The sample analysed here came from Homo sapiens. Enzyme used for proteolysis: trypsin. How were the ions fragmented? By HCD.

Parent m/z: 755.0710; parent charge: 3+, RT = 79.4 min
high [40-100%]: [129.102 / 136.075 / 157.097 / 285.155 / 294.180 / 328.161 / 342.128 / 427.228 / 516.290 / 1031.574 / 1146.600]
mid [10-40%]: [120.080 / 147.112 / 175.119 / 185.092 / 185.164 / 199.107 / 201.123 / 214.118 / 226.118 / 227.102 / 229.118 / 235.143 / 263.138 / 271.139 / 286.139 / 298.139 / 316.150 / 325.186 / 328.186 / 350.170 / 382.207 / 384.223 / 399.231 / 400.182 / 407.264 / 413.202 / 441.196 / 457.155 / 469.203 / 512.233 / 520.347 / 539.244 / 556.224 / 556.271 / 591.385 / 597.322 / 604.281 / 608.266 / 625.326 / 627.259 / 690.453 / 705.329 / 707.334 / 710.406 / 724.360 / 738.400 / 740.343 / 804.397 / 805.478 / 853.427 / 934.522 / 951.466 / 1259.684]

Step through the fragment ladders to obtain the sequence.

The precursor, m/z 755.0710 with charge state 3+, has neutral mass 2262.191 Da.

y-ion ladder, read starting at the C-terminus, from H2O plus a proton (19.018):
y1 147.112: +128.094 = K
y2 294.180: +147.068 = F
y3 407.264: +113.084 = L/I
y4 520.347: +113.083 = L/I
y5 591.385: +71.038 = A
y6 690.453: +99.068 = V
y7 805.478: +115.025 = D
y8 934.522: +129.044 = E
y9 1031.574: +97.052 = P
y10 1146.600: +115.026 = D
y11 1259.684: +113.084 = L/I
Difference between MH+ and the last y ion: 1003.51 = an unread stretch

b ions read from the N-terminal end; the starting point is a proton (1.007):
b ion 157.097: +156.090 = a mass that would fit R, or G + V
b ion 214.118: +57.021 = G
b ion 328.161: +114.043 = N
b ion 427.228: +99.067 = V
b ion 556.271: +129.043 = E

Across the two ladders, b 556.271 to the complement of y 1259.684: 448.25 = an unread stretch

Together the steps give (156.090 Da)GNVE(448.25 Da)LDPEDVALLFK, with each open stretch written as its mass. Any L could be I.

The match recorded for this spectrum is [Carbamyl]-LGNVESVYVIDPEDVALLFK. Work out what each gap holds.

Gap 156.090 -> [Carbamyl]-L (156.090)
Gap 448.25 -> SVYV (448.232)
The peptide's calculated mass is 2262.178 Da.

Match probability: 0.99
Peaks accounted for: y1 at 147.112, y2 at 294.180, y3 at 407.264, y4 at 520.347, y5 at 591.385, y6 at 690.453, y7 at 805.478, y8 at 934.522, y9 at 1031.574, y9(2+) at 516.290, y10 at 1146.600, y11 at 1259.684, b1 at 157.097, b2 at 214.118, b3 at 328.161, b4 at 427.228, b5 at 556.271, b5-NH3 at 539.244, b7-H2O at 724.360, a1 at 129.102, a4 at 399.231, internal PE-CO at 199.107, internal VE-CO at 201.123, internal PE at 227.102, internal VE at 229.118, internal VY-CO at 235.143, internal VY at 263.138, internal GNV at 271.139, internal DVA at 286.139, internal VES-H2O at 298.139, internal VES at 316.150, internal VID at 328.186, internal DPE at 342.128, internal SVY at 350.170, internal GNVE at 400.182, internal PEDV at 441.196, internal DPED at 457.155, internal PEDVA at 512.233, immonium F at 120.080, immonium Y at 136.075